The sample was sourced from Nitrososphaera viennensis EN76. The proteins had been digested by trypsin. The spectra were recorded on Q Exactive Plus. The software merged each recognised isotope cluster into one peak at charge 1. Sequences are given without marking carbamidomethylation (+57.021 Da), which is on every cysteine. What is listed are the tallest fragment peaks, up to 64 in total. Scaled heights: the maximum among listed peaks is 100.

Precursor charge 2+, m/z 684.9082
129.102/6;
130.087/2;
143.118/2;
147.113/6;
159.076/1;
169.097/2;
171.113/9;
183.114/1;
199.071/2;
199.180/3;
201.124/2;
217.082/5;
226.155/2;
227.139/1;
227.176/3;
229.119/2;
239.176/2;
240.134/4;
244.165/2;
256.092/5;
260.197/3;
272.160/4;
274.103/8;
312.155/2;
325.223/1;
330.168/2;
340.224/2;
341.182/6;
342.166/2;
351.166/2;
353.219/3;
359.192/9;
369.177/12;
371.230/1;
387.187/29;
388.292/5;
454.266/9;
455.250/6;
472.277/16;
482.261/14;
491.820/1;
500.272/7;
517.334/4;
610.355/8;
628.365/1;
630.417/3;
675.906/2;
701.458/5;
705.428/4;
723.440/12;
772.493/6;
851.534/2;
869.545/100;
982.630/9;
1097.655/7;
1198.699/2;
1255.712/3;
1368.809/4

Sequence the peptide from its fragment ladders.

For precursor m/z 684.9082 and charge 2+: neutral mass 1367.802 Da.

y series, C-terminal end first, starting from the mass of water plus a proton (19.018):
y1 147.113: +128.095 = K
y2 260.197: +113.084 = L/I
y3 388.292: +128.095 = K
y4 517.334: +129.042 = E
y5 630.417: +113.083 = L/I
y6 701.458: +71.041 = A
y7 772.493: +71.035 = A
y8 869.545: +97.052 = P
y9 982.630: +113.085 = L/I
y10 1097.655: +115.025 = D
y11 1198.699: +101.044 = T
Difference between MH+ and the last y ion: 170.11 = perhaps A + V, or G + L/I (order unknown)

The b series is read from the N-terminus and starts from a proton (1.007):
b2 171.113: +170.106 = perhaps A + V, or G + L/I (order unknown)
b3 272.160: +101.047 = T
b4 387.187: +115.027 = D
b5 500.272: +113.085 = L/I

Combined: <170.106>TDLPAALEKLK. These steps give only the mass of each gap. I and L are not distinguished.

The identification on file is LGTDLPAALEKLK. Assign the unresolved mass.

LG accounts for the 170.106 gap (calc. 170.106).
Its calculated mass is 1367.802 Da, and the precursor gives 1367.802.

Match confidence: 99%
Annotated peaks: 129.102 y_1-H2O; 130.087 y_1-NH3; 143.118 a_2; 147.113 y_1; 159.076 internal GT; 169.097 internal PA; 171.113 b_2; 199.071 internal TD-H2O; 201.124 internal DL-CO; 217.082 internal TD; 229.119 internal DL; 240.134 internal PAA; 244.165 a_3; 256.092 internal GTD-H2O; 260.197 y_2; 272.160 b_3; 274.103 internal GTD; 312.155 internal TDL-H2O; 330.168 internal TDL; 353.219 internal LPAA; 359.192 a_4; 369.177 b_4-H2O; 371.230 internal LEK; 387.187 b_4; 388.292 y_3; 472.277 a_5; 482.261 b_5-H2O; 491.820 y_9++; 500.272 b_5; 517.334 y_4; 610.355 internal PAALEK; 628.365 y_12++; 630.417 y_5; 675.906 precursor-H2O++; 701.458 y_6; 772.493 y_7; 851.534 y_8-H2O; 869.545 y_8; 982.630 y_9; 1097.655 y_10; 1198.699 y_11; 1368.809 precursor